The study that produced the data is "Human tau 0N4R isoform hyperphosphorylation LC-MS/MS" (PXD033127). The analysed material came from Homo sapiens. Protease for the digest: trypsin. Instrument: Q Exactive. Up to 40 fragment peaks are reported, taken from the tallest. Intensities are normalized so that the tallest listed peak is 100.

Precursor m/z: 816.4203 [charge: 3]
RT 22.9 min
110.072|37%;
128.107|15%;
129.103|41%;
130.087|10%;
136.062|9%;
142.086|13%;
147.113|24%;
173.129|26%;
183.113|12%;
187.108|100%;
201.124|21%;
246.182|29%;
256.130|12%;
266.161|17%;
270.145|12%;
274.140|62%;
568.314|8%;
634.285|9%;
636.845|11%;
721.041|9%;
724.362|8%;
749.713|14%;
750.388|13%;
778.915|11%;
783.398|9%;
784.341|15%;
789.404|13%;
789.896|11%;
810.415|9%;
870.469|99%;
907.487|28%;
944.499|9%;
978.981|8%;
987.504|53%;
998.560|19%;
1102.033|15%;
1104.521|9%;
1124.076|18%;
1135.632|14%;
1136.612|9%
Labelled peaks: 147.113 = y1 +K; 246.182 = y2 +V; 870.469 = y9; 998.560 = y10 +K; 1135.632 = y11 +H; 568.314 = y11^2; 636.845 = y12^2 +H; 778.915 = y15^2 +GNI; 907.487 = y18^2 +GSL; 987.504 = y19^2 +C(cam); 1124.076 = y21^2 +SK(cm); 749.713 = y21^3; 783.398 = y22^3 +T; 201.124 = b2 +VT; 634.285 = b5 +SK(cm)C(cam); 789.404 = b14^2; 129.103 = y1-H2O; 130.087 = y1-NH3; 183.113 = b2-H2O; 270.145 = b3-H2O; 978.981 = b19-NH3^2; 173.129 = a2; 810.415 = precursor-H2O^3; 256.130 = internal-SK(cm)-H2O; 266.161 = internal-HK; 274.140 = internal-SK(cm); 110.072 = imm. H
Top candidate: VTSK(cm)C(cam)GSLGNIHHKPGGGQVEVK
How sure: low, 40%
Also possible: n/a